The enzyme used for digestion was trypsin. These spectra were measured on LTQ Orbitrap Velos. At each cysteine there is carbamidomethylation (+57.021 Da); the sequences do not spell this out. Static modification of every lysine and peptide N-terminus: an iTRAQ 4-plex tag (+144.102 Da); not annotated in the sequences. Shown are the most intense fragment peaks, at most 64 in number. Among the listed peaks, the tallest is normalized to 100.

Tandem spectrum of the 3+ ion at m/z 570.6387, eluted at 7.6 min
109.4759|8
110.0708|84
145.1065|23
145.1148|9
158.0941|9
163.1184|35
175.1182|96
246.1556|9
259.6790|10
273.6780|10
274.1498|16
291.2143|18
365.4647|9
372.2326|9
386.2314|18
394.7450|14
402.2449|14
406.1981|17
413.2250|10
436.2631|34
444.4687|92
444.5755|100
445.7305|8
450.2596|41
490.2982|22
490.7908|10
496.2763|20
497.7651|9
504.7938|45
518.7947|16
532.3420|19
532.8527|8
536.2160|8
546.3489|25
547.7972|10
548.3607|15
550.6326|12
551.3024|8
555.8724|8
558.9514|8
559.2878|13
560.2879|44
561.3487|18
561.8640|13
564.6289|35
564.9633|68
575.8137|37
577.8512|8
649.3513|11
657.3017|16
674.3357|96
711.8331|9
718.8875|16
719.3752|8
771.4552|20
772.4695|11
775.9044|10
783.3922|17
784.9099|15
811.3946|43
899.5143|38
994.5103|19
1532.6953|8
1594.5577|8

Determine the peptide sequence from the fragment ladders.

Precursor m/z 570.6387 at 3+ works out to 1708.894 Da neutral mass.

y series, read from the C-terminus, starting from water plus a proton (19.018):
y1 175.1182: +156.1004 = R
y3 413.2250: +238.1068 = a mass that would fit H + T
y4 560.2879: +147.0629 = F
y5 674.3357: +114.0478 = N
y6 811.3946: +137.0589 = H
From: last y ion; to: whole peptide (MH+); difference: 898.51 = residues left unassigned

b ladder, read from the N-terminal end, beginning with a proton (1.007):
b1 274.1498: +273.1425 = E with the terminal +144.10
b2 546.3489: +272.1991 = K(+144.10)
b4 771.4552: +225.1063 = a mass that would fit P + Q
b5 899.5143: +128.0591 = Q

Sequence with mass gaps: EK<gap 225.1063>QHNF<gap 238.1068>R.

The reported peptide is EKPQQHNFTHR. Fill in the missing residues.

The gap of 225.1063 is PQ, calculated 225.111.
The gap of 238.1068 is TH, calculated 238.107.
Peptide mass: 1708.900 Da (calculated).

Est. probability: 99%
Assigned peaks:
  110.0708 immonium H
  145.1065 tag ion
  158.0941 y(1)-NH3
  175.1182 y(1)
  246.1556 a(1)
  273.6780 b(2)(2+)
  274.1498 b(1)
  386.2314 b(4)(2+)
  406.1981 y(6)(2+)
  413.2250 y(3)
  450.2596 b(5)(2+)
  518.7947 b(6)(2+)
  546.3489 b(2)
  560.2879 y(4)
  564.6289 parent-H2O(3+)
  564.9633 parent-NH3(3+)
  575.8137 b(7)(2+)
  649.3513 b(8)(2+)
  657.3017 y(5)-NH3
  674.3357 y(5)
  718.8875 y(10)(2+)
  771.4552 b(4)
  772.4695 b(4) iso1
  811.3946 y(6)
  899.5143 b(5)